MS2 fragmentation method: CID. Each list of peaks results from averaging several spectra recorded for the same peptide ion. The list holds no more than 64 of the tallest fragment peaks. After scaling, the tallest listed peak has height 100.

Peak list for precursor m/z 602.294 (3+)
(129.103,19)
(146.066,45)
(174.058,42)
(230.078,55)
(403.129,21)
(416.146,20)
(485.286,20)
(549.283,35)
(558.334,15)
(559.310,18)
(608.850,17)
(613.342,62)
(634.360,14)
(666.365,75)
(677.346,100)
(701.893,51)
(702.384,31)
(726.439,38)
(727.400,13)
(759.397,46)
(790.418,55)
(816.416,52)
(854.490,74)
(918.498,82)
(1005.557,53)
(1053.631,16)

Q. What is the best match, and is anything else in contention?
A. (ac)-MNDADVAKQIQQM(ox)VR, 99%

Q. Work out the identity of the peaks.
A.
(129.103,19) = unknown
(146.066,45) = a1
(174.058,42) = b1
(230.078,55) = ND internal
(403.129,21) = b3
(416.146,20) = NDAD internal
(485.286,20) = y4-CH4SO
(549.283,35) = y4
(558.334,15) = unknown
(559.310,18) = y9++
(608.850,17) = y10++
(613.342,62) = y5-CH4SO
(634.360,14) = y11-CH4SO++
(666.365,75) = y11++
(677.346,100) = y5
(701.893,51) = y12++
(702.384,31) = y12++ 13C
(726.439,38) = y6-CH4SO
(727.400,13) = y13-CH4SO++
(759.397,46) = y13++
(790.418,55) = y6
(816.416,52) = y14++
(854.490,74) = y7-CH4SO
(918.498,82) = y7
(1005.557,53) = unknown
(1053.631,16) = y9-CH4SO

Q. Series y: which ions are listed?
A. y4, y5, y6, y7, y9, y10, y11, y12, y13 and y14.